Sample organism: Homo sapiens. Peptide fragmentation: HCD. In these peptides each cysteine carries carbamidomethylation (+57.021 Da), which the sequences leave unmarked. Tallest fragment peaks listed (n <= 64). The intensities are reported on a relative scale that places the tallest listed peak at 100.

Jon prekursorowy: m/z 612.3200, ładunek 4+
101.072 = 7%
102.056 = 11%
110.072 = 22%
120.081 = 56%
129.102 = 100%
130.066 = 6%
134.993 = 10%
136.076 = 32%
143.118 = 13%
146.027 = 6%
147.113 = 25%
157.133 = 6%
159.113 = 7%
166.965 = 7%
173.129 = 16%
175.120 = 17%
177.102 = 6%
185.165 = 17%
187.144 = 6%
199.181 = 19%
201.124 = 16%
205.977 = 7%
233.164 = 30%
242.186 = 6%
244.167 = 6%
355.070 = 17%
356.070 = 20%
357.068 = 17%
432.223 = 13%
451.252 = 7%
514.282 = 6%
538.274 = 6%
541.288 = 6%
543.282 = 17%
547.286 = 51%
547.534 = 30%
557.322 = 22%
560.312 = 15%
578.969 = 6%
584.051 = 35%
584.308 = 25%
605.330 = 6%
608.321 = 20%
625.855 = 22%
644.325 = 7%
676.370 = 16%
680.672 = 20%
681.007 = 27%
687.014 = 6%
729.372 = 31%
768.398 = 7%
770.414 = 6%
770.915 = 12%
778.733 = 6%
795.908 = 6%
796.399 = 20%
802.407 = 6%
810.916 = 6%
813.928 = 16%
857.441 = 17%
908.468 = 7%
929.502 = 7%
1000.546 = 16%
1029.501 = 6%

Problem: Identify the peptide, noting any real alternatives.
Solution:
1. LFKQDTSSSTTHLAQQLKQER (fairly high, 90%)

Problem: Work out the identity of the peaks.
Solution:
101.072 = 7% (imm(Q))
102.056 = 11% (imm(E))
110.072 = 22% (imm(H))
120.081 = 56% (imm(F))
129.102 = 100% (n/a)
130.066 = 6% (n/a)
134.993 = 10% (n/a)
136.076 = 32% (n/a)
143.118 = 13% (n/a)
146.027 = 6% (n/a)
147.113 = 25% (n/a)
157.133 = 6% (n/a)
159.113 = 7% (n/a)
166.965 = 7% (n/a)
173.129 = 16% (n/a)
175.120 = 17% (y1)
177.102 = 6% (n/a)
185.165 = 17% (n/a)
187.144 = 6% (n/a)
199.181 = 19% (n/a)
201.124 = 16% (n/a)
205.977 = 7% (n/a)
233.164 = 30% (a2)
242.186 = 6% (n/a)
244.167 = 6% (n/a)
355.070 = 17% (n/a)
356.070 = 20% (n/a)
357.068 = 17% (n/a)
432.223 = 13% (y3)
451.252 = 7% (y11^3+)
514.282 = 6% (n/a)
538.274 = 6% (n/a)
541.288 = 6% (n/a)
543.282 = 17% (y4-NH3)
547.286 = 51% (y19^4+)
547.534 = 30% (y19^4+ iso1)
557.322 = 22% (y9^2+)
560.312 = 15% (y4)
578.969 = 6% (n/a)
584.051 = 35% (y20^4+)
584.308 = 25% (n/a)
605.330 = 6% (n/a)
608.321 = 20% (n/a)
625.855 = 22% (y10^2+)
644.325 = 7% (n/a)
676.370 = 16% (y11^2+)
680.672 = 20% (n/a)
681.007 = 27% (n/a)
687.014 = 6% (n/a)
729.372 = 31% (y19^3+)
768.398 = 7% (n/a)
770.414 = 6% (y13^2+)
770.915 = 12% (n/a)
778.733 = 6% (n/a)
795.908 = 6% (n/a)
796.399 = 20% (n/a)
802.407 = 6% (b7-H2O)
810.916 = 6% (n/a)
813.928 = 16% (y14^2+)
857.441 = 17% (y15^2+)
908.468 = 7% (n/a)
929.502 = 7% (y7)
1000.546 = 16% (y8)
1029.501 = 6% (y18^2+)